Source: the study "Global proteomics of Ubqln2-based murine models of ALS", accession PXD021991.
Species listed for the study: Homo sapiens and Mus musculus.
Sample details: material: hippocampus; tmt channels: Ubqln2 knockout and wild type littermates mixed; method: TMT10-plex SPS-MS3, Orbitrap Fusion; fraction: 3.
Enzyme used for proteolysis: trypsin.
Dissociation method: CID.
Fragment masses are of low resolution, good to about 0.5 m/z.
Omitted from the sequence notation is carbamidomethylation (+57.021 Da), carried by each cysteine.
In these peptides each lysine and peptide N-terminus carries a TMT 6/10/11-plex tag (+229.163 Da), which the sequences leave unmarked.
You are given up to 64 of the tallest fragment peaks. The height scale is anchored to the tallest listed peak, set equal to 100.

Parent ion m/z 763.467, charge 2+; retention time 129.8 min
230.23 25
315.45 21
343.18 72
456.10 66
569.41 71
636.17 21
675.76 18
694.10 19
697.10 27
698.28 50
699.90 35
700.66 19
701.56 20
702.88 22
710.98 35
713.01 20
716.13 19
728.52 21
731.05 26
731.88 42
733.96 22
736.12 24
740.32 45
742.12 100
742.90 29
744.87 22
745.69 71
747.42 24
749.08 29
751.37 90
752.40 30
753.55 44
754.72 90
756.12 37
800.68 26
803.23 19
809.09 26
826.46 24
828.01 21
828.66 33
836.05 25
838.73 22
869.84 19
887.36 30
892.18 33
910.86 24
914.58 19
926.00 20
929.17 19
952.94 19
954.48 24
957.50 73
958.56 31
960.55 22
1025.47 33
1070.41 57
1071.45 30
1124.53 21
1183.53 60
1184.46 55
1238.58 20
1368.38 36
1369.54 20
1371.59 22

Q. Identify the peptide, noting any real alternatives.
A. LLLEQGAAVNLR [0.99]

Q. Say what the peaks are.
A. 957.50 -> y9 | 1070.41 -> y10 | 1183.53 -> y11 | 343.18 -> b1 | 456.10 -> b2 | 569.41 -> b3 | 698.28 -> b4 | 826.46 -> b5 | 954.48 -> b7 | 1025.47 -> b8 | 1124.53 -> b9 | 1238.58 -> b10 | 754.72 -> p-H2O(2+) | 958.56 -> y9+i | 1071.45 -> y10+i | 1184.46 -> y11+i

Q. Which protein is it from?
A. Ankyrin repeat domain-containing protein 63 (ANKRD63, C9JTQ0, Homo sapiens), residues 69 to 80 (not unique: other genes encoding it, 1).

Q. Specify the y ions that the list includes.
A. y9, y10 and y11.

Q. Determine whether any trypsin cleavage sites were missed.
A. None were missed.